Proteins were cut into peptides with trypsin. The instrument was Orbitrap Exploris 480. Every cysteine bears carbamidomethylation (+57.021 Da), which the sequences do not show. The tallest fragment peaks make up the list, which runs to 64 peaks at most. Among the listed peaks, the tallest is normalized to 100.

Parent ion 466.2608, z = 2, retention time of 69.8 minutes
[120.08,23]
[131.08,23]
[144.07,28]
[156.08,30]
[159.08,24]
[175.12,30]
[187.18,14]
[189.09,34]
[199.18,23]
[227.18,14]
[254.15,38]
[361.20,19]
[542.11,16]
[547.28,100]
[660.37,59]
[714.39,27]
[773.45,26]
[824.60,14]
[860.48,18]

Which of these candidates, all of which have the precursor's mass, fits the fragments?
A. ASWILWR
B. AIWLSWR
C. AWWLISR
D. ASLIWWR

D, i.e. ASLIWWR. Matched ions (b and y): 5 for A, 3 for B, 2 for C and 7 for D.

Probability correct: 0.99
Ions assigned: 547.28 = y3; 660.37 = y4; 254.15 = b3-H2O; 175.12 = y1; 773.45 = y5; 159.08 = b2; 131.08 = a2; 199.18 = int(LI-CO); 361.20 = y2; 860.48 = y6; 227.18 = int(LI)